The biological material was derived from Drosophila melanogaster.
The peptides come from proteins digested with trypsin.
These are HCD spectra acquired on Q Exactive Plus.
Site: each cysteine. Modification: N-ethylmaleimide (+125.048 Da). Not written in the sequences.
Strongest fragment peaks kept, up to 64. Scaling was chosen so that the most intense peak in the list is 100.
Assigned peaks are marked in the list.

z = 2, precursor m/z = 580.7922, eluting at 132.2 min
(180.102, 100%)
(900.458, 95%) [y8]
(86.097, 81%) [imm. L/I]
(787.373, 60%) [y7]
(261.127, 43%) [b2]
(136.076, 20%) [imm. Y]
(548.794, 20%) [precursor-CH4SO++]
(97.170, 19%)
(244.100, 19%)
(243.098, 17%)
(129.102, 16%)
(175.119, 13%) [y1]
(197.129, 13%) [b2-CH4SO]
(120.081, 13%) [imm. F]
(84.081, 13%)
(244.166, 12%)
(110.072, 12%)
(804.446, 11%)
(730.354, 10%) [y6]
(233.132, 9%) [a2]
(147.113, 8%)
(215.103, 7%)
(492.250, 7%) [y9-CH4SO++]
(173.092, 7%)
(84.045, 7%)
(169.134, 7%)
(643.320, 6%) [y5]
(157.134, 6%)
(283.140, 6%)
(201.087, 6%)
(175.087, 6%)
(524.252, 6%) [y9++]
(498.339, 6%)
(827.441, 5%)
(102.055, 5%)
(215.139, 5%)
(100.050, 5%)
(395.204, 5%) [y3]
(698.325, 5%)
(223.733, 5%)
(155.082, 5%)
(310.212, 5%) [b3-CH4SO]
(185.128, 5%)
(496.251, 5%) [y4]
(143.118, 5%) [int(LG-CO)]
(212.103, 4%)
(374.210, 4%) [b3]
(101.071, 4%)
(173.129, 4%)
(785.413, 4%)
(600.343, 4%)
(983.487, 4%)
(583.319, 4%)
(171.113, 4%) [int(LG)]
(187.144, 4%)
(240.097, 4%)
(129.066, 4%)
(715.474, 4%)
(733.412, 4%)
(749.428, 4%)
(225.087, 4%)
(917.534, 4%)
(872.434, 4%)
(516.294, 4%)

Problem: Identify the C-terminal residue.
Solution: Arginine, written R.

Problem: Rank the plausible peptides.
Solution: LM[Oxidation]LGSFTGYR
Probability correct: 99%